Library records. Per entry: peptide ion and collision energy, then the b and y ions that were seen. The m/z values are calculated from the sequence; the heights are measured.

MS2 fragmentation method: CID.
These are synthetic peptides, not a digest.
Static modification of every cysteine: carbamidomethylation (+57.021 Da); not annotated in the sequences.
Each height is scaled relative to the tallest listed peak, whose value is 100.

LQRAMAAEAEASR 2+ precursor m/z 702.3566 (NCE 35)
1229.594   20% [b12]
1162.563   1% [y11]
1142.562   20% [b11]
1071.525   95% [b10]
1006.462   96% [y10]
942.483   24% [b9]
935.425   56% [y9]
871.445   100% [b8]
804.385   56% [y8]
742.403   25% [b7]
733.348   41% [y7]
671.366   18% [b6]
662.310   23% [y6]
645.815   9% [y12 2+]
615.301   2% [b12 2+]
600.329   10% [b5]
581.785   29% [y11 2+]
536.266   4% [b10 2+]
533.268   87% [y5]
471.745   4% [b9 2+]
469.288   6% [b4]
468.216   1% [y9 2+]
462.231   7% [y4]
436.226   5% [b8 2+]
398.251   24% [b3]
371.705   1% [b7 2+]
367.177   3% [y7 2+]
336.187   2% [b6 2+]
333.188   47% [y3]
262.151   3% [y2]
242.150   6% [b2]

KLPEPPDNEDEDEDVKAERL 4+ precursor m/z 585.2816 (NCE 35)
1561.698   1% [y13]
1135.527   1% [b10]
1074.543   1% [y9]
1020.500   1% [b9]
1000.440   1% [y17 2+]
961.437   1% [b17 2+]
959.516   1% [y8]
935.919   1% [y16 2+]
925.918   1% [b16 2+]
891.457   2% [b8]
887.392   7% [y15 2+]
861.871   1% [b15 2+]
830.473   5% [y7]
812.336   11% [b14 2+]
781.352   13% [y13 2+]
777.414   8% [b7]
754.823   1% [b13 2+]
737.341   5% [y19 3+]
736.341   3% [b19 3+]
724.331   15% [y12 2+]
715.446   5% [y6]
699.647   27% [y18 3+]
690.302   1% [b12 2+]
684.308   1% [b18 3+]
667.296   1% [y17 3+]
662.387   1% [b6]
659.810   50% [y11 2+]
641.294   1% [b17 3+]
632.788   3% [b11 2+]
624.282   100% [y16 3+]
617.615   3% [b16 3+]
616.378   3% [y5]
602.296   26% [y10 2+]
591.931   1% [y15 3+]
568.267   9% [b10 2+]
565.334   10% [b5]
559.580   7% [y14 3+]
537.775   16% [y9 2+]
521.237   17% [y13 3+]
510.753   40% [b9 2+]
488.283   5% [y4]
483.223   3% [y12 3+]
480.261   5% [y8 2+]
468.282   40% [b4]
446.232   5% [b8 2+]
440.209   5% [y11 3+]
417.246   1% [y3]
415.740   1% [y7 2+]
401.867   2% [y10 3+]
389.211   2% [b7 2+]
358.227   13% [y6 2+]
339.239   1% [b3]
331.697   1% [b6 2+]
320.510   1% [y8 3+]
308.692   1% [y5 2+]
288.203   1% [y2]
283.171   1% [b5 2+]
277.496   1% [y7 3+]
242.186   5% [b2]
239.154   1% [y6 3+]
234.644   1% [b4 2+]
209.126   1% [y3 2+]

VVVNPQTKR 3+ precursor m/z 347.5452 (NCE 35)
842.484   1% [y7]
743.416   1% [y6]
637.367   1% [b6]
629.373   2% [y5]
532.320   1% [y4]
471.280   8% [y8 2+]
433.758   1% [b8 2+]
421.746   100% [y7 2+]
412.255   1% [b4]
404.262   1% [y3]
372.212   3% [y6 2+]
315.190   3% [y5 2+]
303.214   1% [y2]
298.213   1% [b3]
266.664   1% [y4 2+]
199.144   12% [b2]
175.119   1% [y1]

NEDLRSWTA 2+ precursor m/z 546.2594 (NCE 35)
1002.464   1% [b8]
977.469   1% [y8]
901.416   29% [b7]
848.426   20% [y7]
733.399   7% [y6]
715.337   4% [b6]
628.305   11% [b5]
620.315   9% [y5]
501.736   100% [b8 2+]
489.238   9% [y8 2+]
472.204   8% [b4]
464.214   12% [y4]
451.212   7% [b7 2+]
424.717   1% [y7 2+]
377.182   2% [y3]
367.203   1% [y6 2+]
359.120   7% [b3]
358.172   2% [b6 2+]
244.093   8% [b2]
191.103   11% [y2]

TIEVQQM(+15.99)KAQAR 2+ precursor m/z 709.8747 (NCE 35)
1244.630   10% [b11]
1204.610   19% [y10]
1173.593   7% [b10]
1075.568   20% [y9]
1045.535   12% [b9]
976.499   57% [y8]
974.498   7% [b8]
848.441   47% [y7]
846.403   6% [b7]
720.382   20% [y6]
699.367   5% [b6]
659.351   9% [y11 2+]
622.819   2% [b11 2+]
602.809   100% [y10 2+]
587.300   3% [b10 2+]
573.347   30% [y5]
571.309   68% [b5]
538.287   90% [y9 2+]
488.753   7% [y8 2+]
487.752   1% [b8 2+]
445.252   57% [y4]
443.250   14% [b4]
374.215   26% [y3]
344.182   23% [b3]
246.156   7% [y2]
215.139   7% [b2]

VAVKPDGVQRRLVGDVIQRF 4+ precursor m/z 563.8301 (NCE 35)
1050.605   1% [b10]
1046.599   1% [y9]
1044.113   1% [b19 2+]
933.515   1% [y8]
928.018   1% [y16 2+]
902.034   1% [b17 2+]
894.504   1% [b9]
879.492   1% [y15 2+]
845.492   1% [b16 2+]
834.447   1% [y7]
821.979   7% [y14 2+]
795.957   2% [b15 2+]
793.468   1% [y13 2+]
777.425   1% [y6]
766.446   1% [b8]
743.934   1% [y12 2+]
738.444   1% [b14 2+]
679.904   1% [y11 2+]
667.377   1% [b7]
662.398   100% [y5]
660.399   1% [b12 2+]
644.378   3% [b18 3+]
610.356   19% [b6]
603.857   1% [b11 2+]
601.854   4% [y10 2+]
601.691   4% [b17 3+]
586.664   3% [y15 3+]
530.974   46% [b15 3+]
529.314   1% [y13 3+]
525.806   2% [b10 2+]
523.803   2% [y9 2+]
495.329   3% [b5]
492.632   6% [b14 3+]
473.625   1% [b13 3+]
467.261   1% [y8 2+]
450.246   3% [y3]
440.602   2% [b12 3+]
417.727   1% [y7 2+]
402.907   1% [b11 3+]
398.276   2% [b4]
389.216   3% [y6 2+]
350.873   1% [b10 3+]
334.192   1% [b7 2+]
331.703   1% [y5 2+]
322.187   1% [y2]
282.169   1% [y4 2+]
270.181   2% [b3]
248.168   1% [b5 2+]
171.113   2% [b2]
166.086   1% [y1]